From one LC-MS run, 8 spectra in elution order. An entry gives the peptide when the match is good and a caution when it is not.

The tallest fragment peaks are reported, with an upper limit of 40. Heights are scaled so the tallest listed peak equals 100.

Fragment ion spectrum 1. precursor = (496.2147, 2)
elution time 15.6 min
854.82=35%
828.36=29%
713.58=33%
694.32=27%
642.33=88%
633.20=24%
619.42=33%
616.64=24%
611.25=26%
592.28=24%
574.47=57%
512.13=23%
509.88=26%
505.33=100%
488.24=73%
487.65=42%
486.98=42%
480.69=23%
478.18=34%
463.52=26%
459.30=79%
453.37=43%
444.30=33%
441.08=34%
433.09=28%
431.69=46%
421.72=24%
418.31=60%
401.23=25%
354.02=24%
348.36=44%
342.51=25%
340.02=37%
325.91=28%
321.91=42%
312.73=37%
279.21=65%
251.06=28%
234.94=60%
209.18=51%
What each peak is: 251.06 a2, 279.21 b2, 321.91 y6++, 401.23 y4-NH3, 418.31 y4, 487.65 precursor-H2O++, 505.33 y5, 574.47 b5, 642.33 y6, 713.58 y7, 828.36 y8
Match: YDAHSGGER
Estimated confidence: likely, 80%
Competing matches: something else, long shot, 20%

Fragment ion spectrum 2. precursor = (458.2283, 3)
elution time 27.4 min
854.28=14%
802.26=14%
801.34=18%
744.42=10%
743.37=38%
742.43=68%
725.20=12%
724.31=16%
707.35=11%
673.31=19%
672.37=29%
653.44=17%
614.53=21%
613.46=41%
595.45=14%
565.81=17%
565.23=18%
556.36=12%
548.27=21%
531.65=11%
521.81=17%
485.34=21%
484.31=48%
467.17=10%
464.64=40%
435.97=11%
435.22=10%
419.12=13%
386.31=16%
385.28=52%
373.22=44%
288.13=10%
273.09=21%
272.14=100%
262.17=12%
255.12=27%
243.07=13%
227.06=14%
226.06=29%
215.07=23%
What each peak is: 226.06 b2-H2O, 255.12 y2-NH3, 272.14 y2, 385.28 y3, 386.31 y3 isotope, 435.97 y7++, 464.64 y8++, 484.31 y4, 485.34 y4 isotope, 521.81 y9++, 565.23 y10++, 613.46 y5, 614.53 y5 isotope, 742.43 y6, 743.37 y6 isotope
Match: ENSDGKEEVLPR
Estimated confidence: near certain, 99%
Share of listed intensity explained: 58% | Bonds covered: 9 of 11

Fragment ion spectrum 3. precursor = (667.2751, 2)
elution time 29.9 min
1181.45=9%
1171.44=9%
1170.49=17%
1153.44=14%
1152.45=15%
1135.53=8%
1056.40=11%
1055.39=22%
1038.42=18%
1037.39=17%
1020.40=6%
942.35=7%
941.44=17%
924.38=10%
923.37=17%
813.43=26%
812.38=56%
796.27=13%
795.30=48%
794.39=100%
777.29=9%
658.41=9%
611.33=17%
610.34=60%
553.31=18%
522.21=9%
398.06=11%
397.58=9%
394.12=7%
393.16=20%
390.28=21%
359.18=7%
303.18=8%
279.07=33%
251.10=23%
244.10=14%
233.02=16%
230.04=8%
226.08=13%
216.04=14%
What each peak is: -
Match: no reliable match

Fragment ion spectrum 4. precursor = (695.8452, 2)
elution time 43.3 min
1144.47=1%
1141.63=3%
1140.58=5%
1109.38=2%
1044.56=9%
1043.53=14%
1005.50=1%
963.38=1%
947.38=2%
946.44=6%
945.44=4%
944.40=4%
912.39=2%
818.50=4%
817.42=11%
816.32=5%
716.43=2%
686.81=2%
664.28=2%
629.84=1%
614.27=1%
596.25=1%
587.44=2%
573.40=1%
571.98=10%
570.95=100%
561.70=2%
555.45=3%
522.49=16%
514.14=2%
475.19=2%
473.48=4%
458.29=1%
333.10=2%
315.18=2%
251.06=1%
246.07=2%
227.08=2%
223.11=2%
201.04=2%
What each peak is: 223.11 a2, 251.06 b2, 458.29 y4, 522.49 y9++, 570.95 y10++, 587.44 y5, 686.81 precursor-H2O++, 817.42 y7, 818.50 y7 isotope, 946.44 y8, 947.38 y8 isotope, 1043.53 y9, 1044.56 y9 isotope, 1140.58 y10, 1141.63 y10 isotope
Match: YSPPETEEIAVR
Estimated confidence: near certain, 98%
Share of listed intensity explained: 75% | Bonds covered: 6 of 11

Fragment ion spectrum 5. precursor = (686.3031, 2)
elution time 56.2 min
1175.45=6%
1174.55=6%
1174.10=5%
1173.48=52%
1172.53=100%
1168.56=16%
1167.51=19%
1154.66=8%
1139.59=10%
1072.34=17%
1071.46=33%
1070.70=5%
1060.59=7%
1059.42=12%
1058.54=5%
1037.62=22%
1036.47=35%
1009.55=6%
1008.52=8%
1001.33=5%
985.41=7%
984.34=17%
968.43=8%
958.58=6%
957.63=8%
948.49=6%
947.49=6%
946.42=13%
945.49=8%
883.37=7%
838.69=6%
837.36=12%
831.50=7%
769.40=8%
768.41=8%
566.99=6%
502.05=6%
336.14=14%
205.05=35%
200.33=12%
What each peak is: -
Match: none found

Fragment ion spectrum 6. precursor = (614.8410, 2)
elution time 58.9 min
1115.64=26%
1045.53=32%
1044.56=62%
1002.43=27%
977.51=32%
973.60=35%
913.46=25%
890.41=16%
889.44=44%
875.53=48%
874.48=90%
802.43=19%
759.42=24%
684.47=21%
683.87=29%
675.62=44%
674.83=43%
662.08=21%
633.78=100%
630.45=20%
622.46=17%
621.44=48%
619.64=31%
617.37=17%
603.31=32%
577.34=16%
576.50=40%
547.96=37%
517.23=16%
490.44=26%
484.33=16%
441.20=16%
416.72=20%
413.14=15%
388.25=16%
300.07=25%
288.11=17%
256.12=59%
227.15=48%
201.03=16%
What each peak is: 256.12 b3, 388.25 y3, 517.23 y4, 630.45 y5, 759.42 y6, 874.48 y7, 875.53 y7 isotope, 973.60 y8, 1044.56 y9, 1045.53 y9 isotope, 1115.64 y10
Match: LAAVDELEQLK
Estimated confidence: near certain, 98%
Share of listed intensity explained: 33% | Bonds covered: 8 of 10

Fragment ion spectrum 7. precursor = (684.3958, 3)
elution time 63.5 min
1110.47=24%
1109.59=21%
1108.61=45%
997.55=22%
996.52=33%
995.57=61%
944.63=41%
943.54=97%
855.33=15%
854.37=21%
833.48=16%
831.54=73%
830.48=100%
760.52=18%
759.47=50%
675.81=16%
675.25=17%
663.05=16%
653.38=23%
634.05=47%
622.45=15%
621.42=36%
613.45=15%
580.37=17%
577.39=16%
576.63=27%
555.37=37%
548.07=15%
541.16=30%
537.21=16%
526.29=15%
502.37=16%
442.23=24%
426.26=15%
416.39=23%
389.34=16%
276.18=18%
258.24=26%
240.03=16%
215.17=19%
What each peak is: 258.24 y2-H2O, 276.18 y2, 389.34 y3, 502.37 y4, 613.45 y5-NH3, 759.47 y6, 760.52 y6 isotope, 830.48 y7, 943.54 y8, 944.63 y8 isotope, 995.57 b11, 996.52 b11 isotope, 1108.61 b12, 1109.59 b12 isotope
Match: VKGPLSTPGSAIIAEQLIEK
Estimated confidence: very likely, 90%
Share of listed intensity explained: 48% | Bonds covered: 7 of 19

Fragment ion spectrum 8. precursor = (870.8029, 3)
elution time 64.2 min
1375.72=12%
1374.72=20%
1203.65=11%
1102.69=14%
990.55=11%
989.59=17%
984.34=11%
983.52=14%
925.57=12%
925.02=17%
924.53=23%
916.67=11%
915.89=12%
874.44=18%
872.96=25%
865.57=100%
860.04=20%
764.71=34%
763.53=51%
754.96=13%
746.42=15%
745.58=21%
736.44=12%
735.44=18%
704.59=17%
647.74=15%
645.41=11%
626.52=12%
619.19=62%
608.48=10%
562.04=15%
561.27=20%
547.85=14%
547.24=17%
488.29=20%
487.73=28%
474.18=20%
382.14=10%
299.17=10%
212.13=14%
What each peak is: -
Match: no reliable match

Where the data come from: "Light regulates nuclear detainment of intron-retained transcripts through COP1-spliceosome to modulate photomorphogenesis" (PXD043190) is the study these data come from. Species sampled: Arabidopsis thaliana. The study asks how light and the E3 ligase COP1 control intron retention and nuclear detainment of intron-retained transcripts through the spliceosome during Arabidopsis seedling photomorphogenesis. For this proteomics part, tagged dominant cop1-6 suppressor proteins (DCS1–DCS6) were immunoprecipitated from overexpression lines, and co-purified proteins were identified to define the DCS interactomes and their links to the spliceosome. Sample details: genotype: DCS5 overexpression (YFP tag); treatment: immunoprecipitation bait DCS5 (YFP tag). The protease here was trypsin. Fragmentation was carried out by HCD, with Orbitrap Fusion as the instrument. The fragment scans are low resolution (about ±0.5 m/z).